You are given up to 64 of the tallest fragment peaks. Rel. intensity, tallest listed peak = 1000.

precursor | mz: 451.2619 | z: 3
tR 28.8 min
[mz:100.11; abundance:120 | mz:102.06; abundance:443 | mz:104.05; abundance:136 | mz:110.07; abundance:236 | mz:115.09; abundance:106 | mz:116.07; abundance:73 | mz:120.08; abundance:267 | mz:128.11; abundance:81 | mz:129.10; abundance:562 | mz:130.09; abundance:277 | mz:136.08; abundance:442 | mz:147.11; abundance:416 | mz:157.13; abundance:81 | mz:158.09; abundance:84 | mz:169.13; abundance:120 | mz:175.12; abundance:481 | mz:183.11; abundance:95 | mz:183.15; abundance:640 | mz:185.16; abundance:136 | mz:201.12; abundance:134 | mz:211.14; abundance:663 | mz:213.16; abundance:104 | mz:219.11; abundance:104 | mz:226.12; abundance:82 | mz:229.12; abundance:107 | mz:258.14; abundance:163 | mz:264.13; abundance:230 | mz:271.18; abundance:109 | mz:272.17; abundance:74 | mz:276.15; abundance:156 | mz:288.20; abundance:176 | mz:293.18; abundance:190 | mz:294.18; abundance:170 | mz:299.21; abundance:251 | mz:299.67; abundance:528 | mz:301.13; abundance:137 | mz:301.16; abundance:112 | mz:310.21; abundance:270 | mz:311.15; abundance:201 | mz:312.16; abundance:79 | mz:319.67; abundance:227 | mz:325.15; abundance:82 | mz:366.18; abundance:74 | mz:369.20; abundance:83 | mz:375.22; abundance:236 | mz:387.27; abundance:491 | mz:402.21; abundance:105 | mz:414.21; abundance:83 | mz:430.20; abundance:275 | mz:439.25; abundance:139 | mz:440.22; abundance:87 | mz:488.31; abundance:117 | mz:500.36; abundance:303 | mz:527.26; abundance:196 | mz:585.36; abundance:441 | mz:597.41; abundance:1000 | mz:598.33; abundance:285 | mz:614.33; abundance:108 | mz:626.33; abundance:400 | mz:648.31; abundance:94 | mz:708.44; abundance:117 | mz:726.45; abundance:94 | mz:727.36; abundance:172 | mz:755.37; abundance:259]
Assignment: SGREPVEPIVLR - very strong
Elemental formula: C59H102N18O18; Precursor mass error: +1.4 ppm; Backbone bonds with an ion: 9 of 11; Species: Saccharomyces cerevisiae; Order not fixed by the main ion series: S1-R3
Fragment assignments: 175.12 -> y1+, 288.20 -> y2+, 387.27 -> y3+, 500.36 -> y4+, 597.41 -> y5+, 299.21 -> y5++, 726.45 -> y6+, 301.16 -> b3+, 430.20 -> b4+, 527.26 -> b5+, 264.13 -> b5++, 626.33 -> b6+, 755.37 -> b7+, 158.09 -> y1-NH3+, 271.18 -> y2-NH3+, 708.44 -> y6-H2O+, 402.21 -> a4+, 598.33 -> a6+, 310.21 -> internal-PIV, 439.25 -> internal-VEPI, 440.22 -> internal-GREP, 102.06 -> immonium E

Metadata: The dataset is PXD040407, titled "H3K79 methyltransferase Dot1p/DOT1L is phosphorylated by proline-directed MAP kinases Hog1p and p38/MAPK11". The specimen is from Saccharomyces cerevisiae. The study maps sites on the H3K79 methyltransferase Dot1p that are phosphorylated by the MAP kinase Hog1p, using in vitro kinase assays with dead-kinase controls (Hog1p-K52R, Hog1p-D144A) to rule out co-purified kinases. This entry holds one run: Dot1p purified from a yeast hog1 slt2 double-knockout strain. Sample conditions: material: purified Dot1p protein (gel band). The peptides result from digestion with trypsin. The instrument was Q Exactive HF.